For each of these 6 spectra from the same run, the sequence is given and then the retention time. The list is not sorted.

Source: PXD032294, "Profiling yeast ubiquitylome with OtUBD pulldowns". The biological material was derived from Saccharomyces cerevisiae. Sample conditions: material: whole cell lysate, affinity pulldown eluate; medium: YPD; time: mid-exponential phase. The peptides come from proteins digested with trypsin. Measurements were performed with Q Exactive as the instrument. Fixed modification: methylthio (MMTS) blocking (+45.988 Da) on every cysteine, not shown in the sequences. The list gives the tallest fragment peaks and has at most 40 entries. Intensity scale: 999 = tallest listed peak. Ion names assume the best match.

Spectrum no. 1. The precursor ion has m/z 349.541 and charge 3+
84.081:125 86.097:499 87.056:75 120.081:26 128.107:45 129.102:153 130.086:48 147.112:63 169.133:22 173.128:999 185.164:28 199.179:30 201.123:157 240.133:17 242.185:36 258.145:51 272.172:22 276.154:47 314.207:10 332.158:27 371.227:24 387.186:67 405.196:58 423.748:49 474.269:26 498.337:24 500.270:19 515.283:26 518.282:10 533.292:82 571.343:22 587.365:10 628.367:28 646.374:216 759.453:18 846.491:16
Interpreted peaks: 147.112 is y1 +K; 276.154 is y2 +E; 405.196 is y3 +E; 533.292 is y4 +K; 646.374 is y5 +L; 759.453 is y6 +I; 846.491 is y7 +S; 423.748 is y7²⁺; 201.123 is b2 +SL; 129.102 is y1-H2O; 130.086 is y1-NH3; 258.145 is y2-H2O; 387.186 is y3-H2O; 515.283 is y4-H2O; 628.367 is y5-H2O; 371.227 is y6-H2O²⁺; 173.128 is a2; 242.185 is LK internal; 314.207 is LSI internal; 500.270 is LKEE internal; 84.081 is immonium K-NH3; 86.097 is immonium L/I
Assignment: SLSILKEEK
Match confidence: firm
Eluted at 60.5 min

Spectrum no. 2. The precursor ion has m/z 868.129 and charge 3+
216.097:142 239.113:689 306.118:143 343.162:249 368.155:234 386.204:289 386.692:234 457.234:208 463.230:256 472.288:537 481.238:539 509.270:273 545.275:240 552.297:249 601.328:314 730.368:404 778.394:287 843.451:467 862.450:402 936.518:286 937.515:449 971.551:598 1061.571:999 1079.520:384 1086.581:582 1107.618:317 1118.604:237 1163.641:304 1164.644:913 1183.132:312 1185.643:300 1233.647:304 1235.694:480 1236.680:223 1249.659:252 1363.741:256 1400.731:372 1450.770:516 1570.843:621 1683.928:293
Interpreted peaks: 472.288 is y4; 601.328 is y5 +E; 730.368 is y6 +E; 843.451 is y7 +L; 971.551 is y8 +K; 1086.581 is y9 +D; 1185.643 is y10 +V; 1400.731 is y12 +NT; 1570.843 is y14 +GL; 1683.928 is y15 +I; 1061.571 is y19²⁺; 239.113 is b2 +HT; 368.155 is b3 +E; 481.238 is b4 +L; 386.692 is b7²⁺ +PGH; 545.275 is b10²⁺ +FIG; 463.230 is b4-H2O; 862.450 is precursor-NH3³⁺; 216.097 is NT internal; 386.204 is GLNT internal
Assignment: HTELPGHFIGLNTVDKLEESPLR
Match confidence: firm
Eluted at 123.8 min

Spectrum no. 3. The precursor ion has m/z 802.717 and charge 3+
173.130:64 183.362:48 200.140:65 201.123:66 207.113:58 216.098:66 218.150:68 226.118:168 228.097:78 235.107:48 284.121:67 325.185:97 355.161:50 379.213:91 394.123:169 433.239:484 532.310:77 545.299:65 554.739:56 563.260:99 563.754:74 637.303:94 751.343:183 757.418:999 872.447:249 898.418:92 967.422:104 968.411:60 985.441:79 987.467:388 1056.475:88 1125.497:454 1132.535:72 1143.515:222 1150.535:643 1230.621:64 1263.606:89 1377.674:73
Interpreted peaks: 218.150 is y2 +AK; 433.239 is y4 +SQ; 532.310 is y5 +V; 757.418 is y7 +PQ; 379.213 is y7²⁺; 872.447 is y8 +D; 987.467 is y9 +D; 1150.535 is y10 +Y; 1263.606 is y11 +I; 637.303 is b6; 751.343 is b7 +N; 898.418 is b8 +F; 985.441 is b9 +S; 1056.475 is b10 +A; 1143.515 is b11 +S; 200.140 is y2-H2O; 201.123 is y2-NH3; 1132.535 is y10-H2O; 967.422 is b9-H2O; 968.411 is b9-NH3; 1125.497 is b11-H2O; 563.260 is b11-H2O²⁺; 563.754 is b11-NH3²⁺; 207.113 is FS-CO internal; 216.098 is SQ internal; 226.118 is PQ internal; 235.107 is FS internal; 325.185 is PQV internal; 394.123 is YDD internal
Assignment: VASHNQNFSASIYDDPQVSQAK
Match confidence: firm
Eluted at 79.3 min

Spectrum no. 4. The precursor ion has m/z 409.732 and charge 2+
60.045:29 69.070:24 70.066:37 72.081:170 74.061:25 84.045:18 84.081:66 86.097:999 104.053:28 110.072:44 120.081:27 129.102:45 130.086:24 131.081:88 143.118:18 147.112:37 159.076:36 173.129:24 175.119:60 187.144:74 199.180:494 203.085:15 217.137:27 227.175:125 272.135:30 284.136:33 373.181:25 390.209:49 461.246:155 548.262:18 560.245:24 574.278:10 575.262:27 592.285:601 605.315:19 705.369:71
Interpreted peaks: 175.119 is y1 +R; 390.209 is y3 +TN; 461.246 is y4 +A; 592.285 is y5 +M; 705.369 is y6 +I; 227.175 is b2 +II; 272.135 is y2-NH3; 373.181 is y3-NH3; 574.278 is y5-H2O; 575.262 is y5-NH3; 199.180 is a2; 203.085 is MA internal; 74.061 is immonium T; 86.097 is immonium L/I; 104.053 is immonium M
Assignment: IIMATNR
Match confidence: firm
Eluted at 43.0 min

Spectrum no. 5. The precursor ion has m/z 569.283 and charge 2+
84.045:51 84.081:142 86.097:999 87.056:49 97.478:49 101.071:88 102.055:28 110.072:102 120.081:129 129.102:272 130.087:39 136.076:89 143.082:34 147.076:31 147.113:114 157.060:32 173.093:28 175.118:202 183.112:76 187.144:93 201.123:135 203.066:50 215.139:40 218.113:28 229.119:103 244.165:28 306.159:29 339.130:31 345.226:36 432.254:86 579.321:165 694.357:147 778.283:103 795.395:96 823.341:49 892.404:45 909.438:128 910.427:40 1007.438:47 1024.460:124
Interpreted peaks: 175.118 is y1 +R; 345.226 is y3 +GL; 432.254 is y4 +S; 579.321 is y5 +F; 694.357 is y6 +D; 795.395 is y7 +T; 909.438 is y8 +N; 1024.460 is y9 +D; 229.119 is b2 +LD; 892.404 is y8-NH3; 1007.438 is y9-NH3; 201.123 is a2; 86.097 is immonium L/I; 87.056 is immonium N; 120.081 is immonium F
Assignment: LDNTDFSGLR
Match confidence: good
Eluted at 79.0 min

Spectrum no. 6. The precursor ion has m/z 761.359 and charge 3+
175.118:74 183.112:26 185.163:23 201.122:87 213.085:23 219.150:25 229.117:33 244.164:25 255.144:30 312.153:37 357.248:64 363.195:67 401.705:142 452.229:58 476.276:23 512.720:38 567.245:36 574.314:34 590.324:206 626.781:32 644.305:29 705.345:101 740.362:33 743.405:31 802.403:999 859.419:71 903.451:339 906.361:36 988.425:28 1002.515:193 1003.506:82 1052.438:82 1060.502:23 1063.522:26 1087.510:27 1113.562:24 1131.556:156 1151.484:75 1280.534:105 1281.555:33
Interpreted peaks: 175.118 is y1 +R; 363.195 is y3 +ST; 476.276 is y4 +I; 590.324 is y5 +N; 705.345 is y6 +D; 802.403 is y7 +P; 401.705 is y7²⁺; 903.451 is y8 +T; 452.229 is y8²⁺; 1002.515 is y9 +V; 1131.556 is y10 +E; 1052.438 is b10; 1151.484 is b11 +V; 1280.534 is b12 +E; 1113.562 is y10-H2O; 859.419 is y15-H2O²⁺; 1060.502 is y19-H2O²⁺; 988.425 is b10-CH4SO; 567.245 is b11-H2O²⁺; 183.112 is VT-H2O internal; 201.122 is VT internal; 213.085 is PD internal; 229.117 is VE internal
Assignment: GSTM(ox)GPDKDFVEVTPDNISTR
Match confidence: firm
Eluted at 90.4 min